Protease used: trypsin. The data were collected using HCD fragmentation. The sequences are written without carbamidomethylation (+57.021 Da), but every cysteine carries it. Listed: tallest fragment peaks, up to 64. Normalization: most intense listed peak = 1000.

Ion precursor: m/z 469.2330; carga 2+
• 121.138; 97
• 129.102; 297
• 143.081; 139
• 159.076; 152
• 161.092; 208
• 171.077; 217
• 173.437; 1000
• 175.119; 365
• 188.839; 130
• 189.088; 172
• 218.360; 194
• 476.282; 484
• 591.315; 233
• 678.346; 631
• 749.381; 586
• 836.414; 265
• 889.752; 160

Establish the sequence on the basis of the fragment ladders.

Precursor: m/z 469.2330; charge: 2+; neutral mass: 936.451 Da.

y fragments, read from the C-terminus, starting with one water and one proton (19.018):
y1 175.119: +156.101 = R
y? 476.282: +301.163 = a gap of unknown composition
y? 591.315: +115.033 = D
y? 678.346: +87.031 = S
y? 749.381: +71.035 = A
y? 836.414: +87.033 = S
What remains between the final y ion and the whole peptide (MH+)? 101.04 = T

The steps fix TSASD(301.163 Da)R, where a mass stands for residues that they leave open.

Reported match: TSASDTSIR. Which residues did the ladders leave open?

Gap 301.163 -> TSI (301.164)
The whole peptide comes to 936.451 Da, against 936.451 measured.

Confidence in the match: confident
Labelled peaks: 159.076 (SA internal) | 161.092 (a2) | 171.077 (b2-H2O) | 175.119 (y1) | 189.088 (b2) | 476.282 (y4) | 591.315 (y5) | 678.346 (y6) | 749.381 (y7) | 836.414 (y8)